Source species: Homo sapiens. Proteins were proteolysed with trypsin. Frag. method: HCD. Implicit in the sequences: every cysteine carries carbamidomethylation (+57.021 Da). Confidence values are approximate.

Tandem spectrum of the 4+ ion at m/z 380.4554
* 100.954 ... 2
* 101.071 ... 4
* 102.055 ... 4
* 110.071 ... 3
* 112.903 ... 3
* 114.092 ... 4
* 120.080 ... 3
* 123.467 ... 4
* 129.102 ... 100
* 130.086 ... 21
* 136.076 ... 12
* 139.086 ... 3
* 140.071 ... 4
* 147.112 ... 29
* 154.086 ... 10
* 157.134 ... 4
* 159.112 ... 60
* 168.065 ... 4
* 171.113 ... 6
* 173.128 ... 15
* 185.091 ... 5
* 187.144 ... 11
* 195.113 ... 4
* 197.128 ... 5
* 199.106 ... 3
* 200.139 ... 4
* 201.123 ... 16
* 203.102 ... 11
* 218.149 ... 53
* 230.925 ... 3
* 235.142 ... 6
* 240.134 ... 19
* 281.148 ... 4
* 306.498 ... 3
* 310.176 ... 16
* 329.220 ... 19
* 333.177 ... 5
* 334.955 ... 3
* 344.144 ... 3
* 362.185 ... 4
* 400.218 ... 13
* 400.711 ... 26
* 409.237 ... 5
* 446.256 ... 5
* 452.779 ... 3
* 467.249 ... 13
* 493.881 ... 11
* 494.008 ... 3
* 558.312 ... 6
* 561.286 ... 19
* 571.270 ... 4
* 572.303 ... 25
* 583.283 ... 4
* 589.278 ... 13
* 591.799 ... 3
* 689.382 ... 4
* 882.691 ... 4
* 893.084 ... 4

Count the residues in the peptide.
13 residues.

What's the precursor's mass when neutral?
1517.792 Da, from (m/z − 1.00728) × 4.

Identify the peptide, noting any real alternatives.
* TEKETIQKDLDAK, very strong

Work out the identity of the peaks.
129.10 y1-H2O+; 218.15 y2+; 147.11 y1+; 400.71 y7-NH3++; 572.30 y10-NH3++; 130.09 y1-NH3+; 561.29 y5+; 201.12 y2-NH3+; 400.22 y7-H2O++; 589.28 b5+; 203.10 a2+; 333.18 y3+; 446.26 y4+; 571.27 b5-H2O+; 200.14 y2-H2O+; 102.06 immonium E; 101.07 immonium Q; 689.38 y6+; 281.15 y5++; 344.14 internal DLD

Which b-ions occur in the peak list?
b5.